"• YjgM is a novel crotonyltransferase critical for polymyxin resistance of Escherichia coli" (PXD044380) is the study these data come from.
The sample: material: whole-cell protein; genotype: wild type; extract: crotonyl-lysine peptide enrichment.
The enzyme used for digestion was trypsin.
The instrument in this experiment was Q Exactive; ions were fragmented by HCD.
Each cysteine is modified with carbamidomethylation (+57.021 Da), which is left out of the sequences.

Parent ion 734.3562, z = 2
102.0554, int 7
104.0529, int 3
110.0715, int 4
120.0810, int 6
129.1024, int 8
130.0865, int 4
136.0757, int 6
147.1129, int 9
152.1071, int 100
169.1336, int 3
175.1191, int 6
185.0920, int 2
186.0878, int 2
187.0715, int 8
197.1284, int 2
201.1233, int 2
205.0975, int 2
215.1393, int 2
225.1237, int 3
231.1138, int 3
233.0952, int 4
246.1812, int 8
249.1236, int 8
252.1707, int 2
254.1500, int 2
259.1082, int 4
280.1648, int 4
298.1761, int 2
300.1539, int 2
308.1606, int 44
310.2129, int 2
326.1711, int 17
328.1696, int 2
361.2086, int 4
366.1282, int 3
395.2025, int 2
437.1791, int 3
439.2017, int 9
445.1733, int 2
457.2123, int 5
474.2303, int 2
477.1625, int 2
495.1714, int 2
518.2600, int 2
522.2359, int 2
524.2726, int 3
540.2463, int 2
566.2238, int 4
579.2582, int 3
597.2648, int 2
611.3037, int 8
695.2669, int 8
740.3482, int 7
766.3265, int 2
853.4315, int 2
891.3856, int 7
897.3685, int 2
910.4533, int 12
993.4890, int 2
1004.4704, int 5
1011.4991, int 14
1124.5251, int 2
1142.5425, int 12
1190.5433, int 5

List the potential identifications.
EK[Crotonyl]MTGLESYDVK
Posterior probability: 99%
Could also be: none found

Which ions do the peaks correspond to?
308.1606 = b2-H2O | 326.1711 = b2 | 1011.4991 = y9 | 1142.5425 = y10 | 910.4533 = y8 | 147.1129 = y1 | 439.2017 = b3-H2O | 129.1024 = y1-H2O | 246.1812 = y2 | 611.3037 = y5 | 102.0554 = a1 | 740.3482 = y6 | 136.0757 = immonium Y | 457.2123 = b3 | 130.0865 = y1-NH3 | 361.2086 = y3 | 233.0952 = internal MT | 104.0529 = immonium M | 524.2726 = y4 | 366.1282 = internal SYD | 853.4315 = y7 | 300.1539 = internal GLE | 597.2648 = b5-H2O | 540.2463 = b4-H2O | 495.1714 = internal ESYD | 1124.5251 = y10-H2O | 328.1696 = internal K[Crotonyl]M | 993.4890 = y9-H2O | 298.1761 = a2